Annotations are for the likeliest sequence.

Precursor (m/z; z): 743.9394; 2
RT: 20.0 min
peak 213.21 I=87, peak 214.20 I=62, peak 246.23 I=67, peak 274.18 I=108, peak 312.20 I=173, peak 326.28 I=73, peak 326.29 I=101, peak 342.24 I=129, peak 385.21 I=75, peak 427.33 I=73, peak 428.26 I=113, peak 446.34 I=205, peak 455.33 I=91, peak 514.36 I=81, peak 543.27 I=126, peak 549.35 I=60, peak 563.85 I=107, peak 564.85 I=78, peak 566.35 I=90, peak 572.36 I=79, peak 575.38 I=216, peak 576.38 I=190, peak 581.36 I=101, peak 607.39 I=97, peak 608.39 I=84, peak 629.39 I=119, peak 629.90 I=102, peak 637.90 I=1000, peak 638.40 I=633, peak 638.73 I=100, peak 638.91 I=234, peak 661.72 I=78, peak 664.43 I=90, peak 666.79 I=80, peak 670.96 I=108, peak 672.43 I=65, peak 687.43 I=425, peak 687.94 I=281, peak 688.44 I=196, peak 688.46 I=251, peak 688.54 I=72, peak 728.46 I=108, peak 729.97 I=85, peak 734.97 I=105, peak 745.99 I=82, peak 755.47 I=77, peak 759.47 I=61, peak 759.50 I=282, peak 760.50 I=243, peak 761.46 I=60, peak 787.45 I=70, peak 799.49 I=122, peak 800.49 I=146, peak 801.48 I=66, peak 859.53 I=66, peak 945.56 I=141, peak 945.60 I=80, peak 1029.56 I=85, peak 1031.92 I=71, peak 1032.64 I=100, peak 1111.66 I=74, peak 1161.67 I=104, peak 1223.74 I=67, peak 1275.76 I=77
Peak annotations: 246.23 = y2, 446.34 = y4, 575.38 = y5, 688.46 = y6, 759.50 = y7, 945.56 = y8, 1032.64 = y9, 1161.67 = y10, 581.36 = y10++, 637.90 = y11++, 687.43 = y12++, 213.21 = b2, 326.29 = b3, 455.33 = b4, 728.46 = b6, 799.49 = b7, 670.96 = b12++, 342.24 = y3-NH3, 428.26 = y4-H2O, 572.36 = y10-H2O++, 1111.66 = b10-NH3, 1223.74 = b11-H2O, 427.33 = a4, 514.36 = a5, 734.97 = p-H2O++
Plausible peptides:
1. IVLESK[+58.0055]AIESLVK - 75%
Observed mass: 1485.864 Da

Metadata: The sample was prepared from Saccharomyces cerevisiae. Conditions of this sample: strain: BY4741; material: isolated vacuoles; genotype: vps35 deletion; time: stationary phase. Proteins were digested with trypsin. Low-resolution MS/MS; allow 0.5 m/z on fragment masses.